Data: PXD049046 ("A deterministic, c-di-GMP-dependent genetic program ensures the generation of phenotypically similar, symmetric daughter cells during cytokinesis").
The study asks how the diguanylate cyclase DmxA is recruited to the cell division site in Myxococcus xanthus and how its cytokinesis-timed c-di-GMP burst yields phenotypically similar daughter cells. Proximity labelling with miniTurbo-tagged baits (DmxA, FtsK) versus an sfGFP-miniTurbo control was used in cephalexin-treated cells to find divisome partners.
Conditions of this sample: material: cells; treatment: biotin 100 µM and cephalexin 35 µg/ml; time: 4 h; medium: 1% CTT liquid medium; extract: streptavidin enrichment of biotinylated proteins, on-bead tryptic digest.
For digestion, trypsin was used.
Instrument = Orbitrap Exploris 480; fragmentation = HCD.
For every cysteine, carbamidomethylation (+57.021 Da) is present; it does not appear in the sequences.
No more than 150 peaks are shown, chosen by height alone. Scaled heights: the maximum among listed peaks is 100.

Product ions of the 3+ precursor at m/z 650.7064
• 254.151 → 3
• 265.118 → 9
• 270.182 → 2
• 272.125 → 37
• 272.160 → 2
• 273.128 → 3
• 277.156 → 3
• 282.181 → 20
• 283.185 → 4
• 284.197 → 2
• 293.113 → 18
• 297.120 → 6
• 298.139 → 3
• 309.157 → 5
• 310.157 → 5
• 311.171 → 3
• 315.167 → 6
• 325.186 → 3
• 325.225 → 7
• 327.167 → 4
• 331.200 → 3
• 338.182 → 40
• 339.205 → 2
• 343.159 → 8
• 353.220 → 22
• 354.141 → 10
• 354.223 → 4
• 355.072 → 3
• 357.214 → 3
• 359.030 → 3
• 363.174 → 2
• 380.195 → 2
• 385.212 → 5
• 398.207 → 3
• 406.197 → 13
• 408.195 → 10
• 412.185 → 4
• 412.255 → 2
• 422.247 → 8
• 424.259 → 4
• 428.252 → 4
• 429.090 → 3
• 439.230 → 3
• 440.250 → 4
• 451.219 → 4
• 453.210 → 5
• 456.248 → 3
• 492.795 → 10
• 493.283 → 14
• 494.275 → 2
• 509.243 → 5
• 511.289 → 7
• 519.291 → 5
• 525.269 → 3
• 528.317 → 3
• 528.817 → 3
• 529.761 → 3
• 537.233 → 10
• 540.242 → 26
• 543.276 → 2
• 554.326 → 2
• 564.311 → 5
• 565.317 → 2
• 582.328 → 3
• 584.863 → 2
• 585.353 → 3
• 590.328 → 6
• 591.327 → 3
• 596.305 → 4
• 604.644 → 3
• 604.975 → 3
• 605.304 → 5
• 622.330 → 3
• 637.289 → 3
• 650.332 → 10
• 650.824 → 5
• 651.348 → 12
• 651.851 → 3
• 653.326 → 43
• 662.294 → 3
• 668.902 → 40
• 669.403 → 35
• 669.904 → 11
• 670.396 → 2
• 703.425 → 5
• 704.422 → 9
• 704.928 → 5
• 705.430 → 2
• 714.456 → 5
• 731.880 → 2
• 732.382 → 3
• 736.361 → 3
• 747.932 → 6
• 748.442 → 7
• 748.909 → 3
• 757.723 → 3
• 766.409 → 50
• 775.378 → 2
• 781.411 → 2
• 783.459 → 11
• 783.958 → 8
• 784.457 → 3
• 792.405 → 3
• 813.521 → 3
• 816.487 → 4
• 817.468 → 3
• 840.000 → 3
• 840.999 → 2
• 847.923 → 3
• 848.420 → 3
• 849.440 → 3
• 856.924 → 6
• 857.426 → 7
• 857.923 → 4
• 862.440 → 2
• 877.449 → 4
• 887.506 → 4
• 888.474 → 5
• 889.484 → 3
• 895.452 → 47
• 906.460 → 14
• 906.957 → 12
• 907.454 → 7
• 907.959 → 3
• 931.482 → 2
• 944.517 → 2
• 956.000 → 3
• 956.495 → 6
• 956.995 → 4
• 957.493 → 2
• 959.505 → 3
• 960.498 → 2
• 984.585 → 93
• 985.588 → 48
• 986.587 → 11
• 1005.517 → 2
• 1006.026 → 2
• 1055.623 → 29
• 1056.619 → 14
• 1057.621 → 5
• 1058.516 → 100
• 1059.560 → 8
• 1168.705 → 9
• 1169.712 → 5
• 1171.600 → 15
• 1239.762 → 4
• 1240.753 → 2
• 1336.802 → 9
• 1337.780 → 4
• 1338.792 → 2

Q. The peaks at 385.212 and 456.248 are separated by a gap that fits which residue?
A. Spacing 71.036 -> alanine (A), residue mass 71.037.

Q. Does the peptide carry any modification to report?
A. No modifications to list.

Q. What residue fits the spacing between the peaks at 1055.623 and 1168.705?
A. For a gap of 113.082, the match is leucine or isoleucine (L/I), with residue mass 113.084.

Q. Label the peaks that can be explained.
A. 590.328 -> y5, 816.487 -> y7, 984.585 -> y9, 492.795 -> y9²⁺, 1055.623 -> y10, 528.317 -> y10²⁺, 1168.705 -> y11, 584.863 -> y11²⁺, 1239.762 -> y12, 1336.802 -> y13, 668.902 -> y13²⁺, 704.422 -> y14²⁺, 747.932 -> y15²⁺, 783.459 -> y16²⁺, 840.000 -> y17²⁺, 272.125 -> b3, 385.212 -> b4, 456.248 -> b5, 543.276 -> b6, 525.269 -> b6-H2O, 596.305 -> b7-H2O, 357.214 -> a4, 428.252 -> a5, 254.151 -> int IAS-H2O, 272.160 -> int IAS, 282.181 -> int PAL, 284.197 -> int VIA, 327.167 -> int ASAP, 353.220 -> int APAL, 273.128 -> b3 13C, 283.185 -> int PAL 13C, 354.223 -> int APAL 13C, 528.817 -> y10²⁺ 13C, 591.327 -> y5 13C, 669.403 -> y13²⁺ 13C, 669.904 -> y13²⁺ 13C2, 704.928 -> y14²⁺ 13C, 705.430 -> y14²⁺ 13C2, 783.958 -> y16²⁺ 13C, 784.457 -> y16²⁺ 13C2, 985.588 -> y9 13C, 986.587 -> y9 13C2, 1056.619 -> y10 13C, 1057.621 -> y10 13C2, 1169.712 -> y11 13C

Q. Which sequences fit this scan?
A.
#1 GDVIASAPALAPALLSEAKR (confident, 99%)

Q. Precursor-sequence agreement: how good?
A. Error in ppm: +1.4 (calculated m/z 650.7055).